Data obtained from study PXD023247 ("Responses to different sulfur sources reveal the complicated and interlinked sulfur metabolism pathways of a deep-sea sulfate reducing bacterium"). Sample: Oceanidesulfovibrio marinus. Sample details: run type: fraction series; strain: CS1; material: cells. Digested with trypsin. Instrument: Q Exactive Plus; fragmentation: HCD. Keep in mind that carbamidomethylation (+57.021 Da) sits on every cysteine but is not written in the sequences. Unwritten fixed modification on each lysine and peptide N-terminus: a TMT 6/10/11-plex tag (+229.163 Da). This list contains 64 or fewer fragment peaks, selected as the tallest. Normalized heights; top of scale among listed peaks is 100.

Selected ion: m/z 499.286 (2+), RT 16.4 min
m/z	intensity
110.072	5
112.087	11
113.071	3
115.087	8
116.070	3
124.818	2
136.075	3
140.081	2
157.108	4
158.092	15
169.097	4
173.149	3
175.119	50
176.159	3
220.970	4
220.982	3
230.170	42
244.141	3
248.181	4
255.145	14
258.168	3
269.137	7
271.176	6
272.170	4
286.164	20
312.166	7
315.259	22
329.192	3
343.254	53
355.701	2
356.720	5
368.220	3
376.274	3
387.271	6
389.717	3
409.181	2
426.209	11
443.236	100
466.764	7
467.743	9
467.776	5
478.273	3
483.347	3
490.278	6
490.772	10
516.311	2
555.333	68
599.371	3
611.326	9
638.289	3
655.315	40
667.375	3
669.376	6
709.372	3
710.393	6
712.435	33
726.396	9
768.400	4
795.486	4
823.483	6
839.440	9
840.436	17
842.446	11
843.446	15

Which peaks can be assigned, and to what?
175.119 y_1 +R
272.170 y_2 +P
329.192 y_3 +G
443.236 y_4 +N
655.315 y_6 +PD
343.254 b_1 +L
555.333 b_3 +PD
669.376 b_4 +N
726.396 b_5 +G
157.108 y_1-H2O
158.092 y_1-NH3
255.145 y_2-NH3
312.166 y_3-NH3
426.209 y_4-NH3
638.289 y_6-NH3
709.372 b_5-NH3
315.259 a_1
490.278 prec-H2O^2
490.772 prec-NH3^2
112.087 immonium R-NH3
230.170 whole tag

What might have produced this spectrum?
LPDNGPR
Reliability: very strong

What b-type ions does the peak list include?
b1, b3, b4 and b5.

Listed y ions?
y1, y2, y3, y4 and y6.